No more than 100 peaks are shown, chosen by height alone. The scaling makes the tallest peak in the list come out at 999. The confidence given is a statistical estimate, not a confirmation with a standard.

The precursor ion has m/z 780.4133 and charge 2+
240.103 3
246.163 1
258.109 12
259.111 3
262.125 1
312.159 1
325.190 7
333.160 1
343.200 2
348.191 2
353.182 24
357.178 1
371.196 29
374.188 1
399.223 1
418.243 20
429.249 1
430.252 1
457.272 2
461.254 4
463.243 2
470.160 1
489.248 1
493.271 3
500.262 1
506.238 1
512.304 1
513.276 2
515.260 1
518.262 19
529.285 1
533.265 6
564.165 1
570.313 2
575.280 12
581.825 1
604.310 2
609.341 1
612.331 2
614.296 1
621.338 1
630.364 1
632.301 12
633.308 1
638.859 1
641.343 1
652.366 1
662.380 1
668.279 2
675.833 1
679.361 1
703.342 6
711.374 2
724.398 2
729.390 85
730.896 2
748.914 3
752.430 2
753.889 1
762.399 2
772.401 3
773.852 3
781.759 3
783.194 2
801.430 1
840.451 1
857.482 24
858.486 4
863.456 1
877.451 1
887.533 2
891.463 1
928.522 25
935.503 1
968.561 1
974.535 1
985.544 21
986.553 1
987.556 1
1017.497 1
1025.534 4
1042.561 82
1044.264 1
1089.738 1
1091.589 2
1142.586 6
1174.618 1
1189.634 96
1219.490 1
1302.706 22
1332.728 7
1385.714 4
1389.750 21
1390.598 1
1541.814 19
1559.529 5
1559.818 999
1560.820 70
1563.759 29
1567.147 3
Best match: [Formyl]-AASIFGGAKPVDTAAR (fairly high, 85%); none of these (very low, 15%)
Molecular formula: C68H110N20O22; Precursor mass error: +1.1 ppm; Share of listed intensity explained: 91%; Bond coverage: 12 of 15; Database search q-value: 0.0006; Taxon: Mus musculus; Residues the ladder does not order: P10-V11, T13-A15
Interpreted peaks: 258.109 -> b3, 259.111 -> b3 isotope, 343.200 -> a4, 348.191 -> internal SIF, 353.182 -> b4-H2O, 371.196 -> b4, 418.243 -> y4, 429.249 -> y8^2, 493.271 -> y10^2, 513.276 -> y11-NH3^2, 515.260 -> y5-H2O, 518.262 -> b5, 533.265 -> y5, 575.280 -> b6, 604.310 -> a7, 614.296 -> b7-H2O, 632.301 -> b7, 633.308 -> b7 isotope, 703.342 -> b8, 711.374 -> y7-H2O, 729.390 -> y7, 730.896 -> y15^2, 840.451 -> y8-NH3, 857.482 -> y8, 858.486 -> y8 isotope, 928.522 -> y9, 985.544 -> y10, 986.553 -> y10 isotope, 987.556 -> y10 2nd isotope, 1025.534 -> y11-NH3, 1042.561 -> y11, 1142.586 -> b12, 1189.634 -> y12, 1302.706 -> y13, 1385.714 -> b15, 1389.750 -> y14, 1559.818 -> precursor, 1560.820 -> precursor isotope

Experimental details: Biological source: Mus musculus. Conditions of this sample: extract: BONCAT-labelled protein enrichment (DBCO beads). The protease used was trypsin. MS used: timsTOF Pro.